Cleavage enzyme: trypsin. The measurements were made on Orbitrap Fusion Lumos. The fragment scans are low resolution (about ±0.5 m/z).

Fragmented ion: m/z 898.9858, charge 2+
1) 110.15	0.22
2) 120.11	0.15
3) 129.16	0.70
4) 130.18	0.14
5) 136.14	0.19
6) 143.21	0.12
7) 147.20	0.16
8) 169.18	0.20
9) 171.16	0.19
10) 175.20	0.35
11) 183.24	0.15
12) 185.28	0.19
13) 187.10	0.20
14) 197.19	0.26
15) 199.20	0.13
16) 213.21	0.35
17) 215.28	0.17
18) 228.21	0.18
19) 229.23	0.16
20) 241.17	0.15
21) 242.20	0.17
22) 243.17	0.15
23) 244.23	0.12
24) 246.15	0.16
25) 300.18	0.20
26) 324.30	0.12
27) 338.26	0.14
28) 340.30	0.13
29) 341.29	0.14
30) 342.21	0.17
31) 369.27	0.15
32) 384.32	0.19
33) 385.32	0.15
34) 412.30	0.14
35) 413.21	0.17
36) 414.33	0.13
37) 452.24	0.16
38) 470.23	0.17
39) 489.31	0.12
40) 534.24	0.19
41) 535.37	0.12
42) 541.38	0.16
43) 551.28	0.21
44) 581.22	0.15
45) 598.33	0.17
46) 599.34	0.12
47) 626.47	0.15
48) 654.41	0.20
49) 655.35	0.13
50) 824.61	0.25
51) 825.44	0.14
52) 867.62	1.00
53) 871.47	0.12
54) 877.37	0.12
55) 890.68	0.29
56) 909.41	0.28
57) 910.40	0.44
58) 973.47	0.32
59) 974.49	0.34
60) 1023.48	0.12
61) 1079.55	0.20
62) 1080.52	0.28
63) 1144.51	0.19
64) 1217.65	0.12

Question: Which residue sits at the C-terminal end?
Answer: Arginine, symbol R.

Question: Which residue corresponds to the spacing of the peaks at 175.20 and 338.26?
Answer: Observed difference: 163.06. Matching residue: tyrosine (Y). Residue mass: 163.06.

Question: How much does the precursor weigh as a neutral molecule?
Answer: 1795.957 Da = 2 × (m/z − 1.00728).

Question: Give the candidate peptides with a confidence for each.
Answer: KIGLELGLPYDM[Oxidation]LYR - almost certain

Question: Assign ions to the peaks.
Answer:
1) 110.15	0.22 none
2) 120.11	0.15 none
3) 129.16	0.70 none
4) 130.18	0.14 none
5) 136.14	0.19 immonium Y
6) 143.21	0.12 none
7) 147.20	0.16 none
8) 169.18	0.20 none
9) 171.16	0.19 none
10) 175.20	0.35 y1+
11) 183.24	0.15 none
12) 185.28	0.19 none
13) 187.10	0.20 none
14) 197.19	0.26 none
15) 199.20	0.13 none
16) 213.21	0.35 none
17) 215.28	0.17 none
18) 228.21	0.18 none
19) 229.23	0.16 none
20) 241.17	0.15 none
21) 242.20	0.17 b2+
22) 243.17	0.15 none
23) 244.23	0.12 none
24) 246.15	0.16 none
25) 300.18	0.20 none
26) 324.30	0.12 none
27) 338.26	0.14 y2+
28) 340.30	0.13 none
29) 341.29	0.14 none
30) 342.21	0.17 none
31) 369.27	0.15 none
32) 384.32	0.19 a4+
33) 385.32	0.15 none
34) 412.30	0.14 b4+
35) 413.21	0.17 none
36) 414.33	0.13 none
37) 452.24	0.16 none
38) 470.23	0.17 none
39) 489.31	0.12 none
40) 534.24	0.19 none
41) 535.37	0.12 none
42) 541.38	0.16 b5+
43) 551.28	0.21 none
44) 581.22	0.15 none
45) 598.33	0.17 y4+
46) 599.34	0.12 none
47) 626.47	0.15 a6+
48) 654.41	0.20 b6+
49) 655.35	0.13 none
50) 824.61	0.25 b8+
51) 825.44	0.14 b8+ isotope
52) 867.62	1.00 none
53) 871.47	0.12 none
54) 877.37	0.12 none
55) 890.68	0.29 none
56) 909.41	0.28 none
57) 910.40	0.44 none
58) 973.47	0.32 y7+
59) 974.49	0.34 none
60) 1023.48	0.12 none
61) 1079.55	0.20 none
62) 1080.52	0.28 none
63) 1144.51	0.19 none
64) 1217.65	0.12 none